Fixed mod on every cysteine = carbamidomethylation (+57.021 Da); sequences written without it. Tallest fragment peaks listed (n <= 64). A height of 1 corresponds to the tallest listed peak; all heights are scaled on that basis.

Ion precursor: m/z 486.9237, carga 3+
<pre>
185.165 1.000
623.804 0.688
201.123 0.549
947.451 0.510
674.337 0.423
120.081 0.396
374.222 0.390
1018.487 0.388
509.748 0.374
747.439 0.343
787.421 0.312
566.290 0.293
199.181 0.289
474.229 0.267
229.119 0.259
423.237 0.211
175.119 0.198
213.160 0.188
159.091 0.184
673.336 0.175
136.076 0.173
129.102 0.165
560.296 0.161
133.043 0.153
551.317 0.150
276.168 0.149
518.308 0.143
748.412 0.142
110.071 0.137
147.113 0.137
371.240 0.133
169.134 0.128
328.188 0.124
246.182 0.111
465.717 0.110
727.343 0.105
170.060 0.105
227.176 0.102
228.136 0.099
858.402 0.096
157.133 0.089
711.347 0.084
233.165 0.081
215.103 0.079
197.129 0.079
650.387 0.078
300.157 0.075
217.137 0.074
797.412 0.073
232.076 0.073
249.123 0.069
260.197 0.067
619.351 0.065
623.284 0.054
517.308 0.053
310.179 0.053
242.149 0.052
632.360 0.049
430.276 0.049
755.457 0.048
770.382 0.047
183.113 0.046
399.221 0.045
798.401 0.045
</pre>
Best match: IVDLACLNHFTR
P(correct): 0.99
Precursor error: +3.0 ppm; Bond coverage: 11 of 11; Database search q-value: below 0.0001; Protein match: Checkpoint protein HUS1 (Hus1, Q8BQY8); Location: 7-18; Organism: Mus musculus
Assigned peaks: 110.071 = immonium H, 120.081 = immonium F, 133.043 = immonium C(cam), 175.119 = y1, 185.165 = a2, 201.123 = internal DL-CO, 213.160 = b2, 215.103 = internal VD, 228.136 = internal LN, 229.119 = internal DL, 232.076 = internal AC, 249.123 = internal FT, 276.168 = y2, 300.157 = internal DLA, 310.179 = b3-H2O, 328.188 = b3, 399.221 = internal VDLA, 423.237 = y3, 465.717 = y7-NH3++, 474.229 = y7++, 509.748 = y8++, 560.296 = y4, 566.290 = y9++, 623.804 = y10++, 673.336 = y11++, 674.337 = y5, 787.421 = y6, 947.451 = y7, 1018.487 = y8

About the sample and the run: This sample is of Mus musculus origin. Sample conditions: material: primary myoblasts; genotype: floxed control (Tnf flox); time: 2 days differentiation; extract: cytoplasmic protein fraction. Cleavage enzyme: trypsin. Instrument: Orbitrap Exploris 480 (fragmentation by HCD).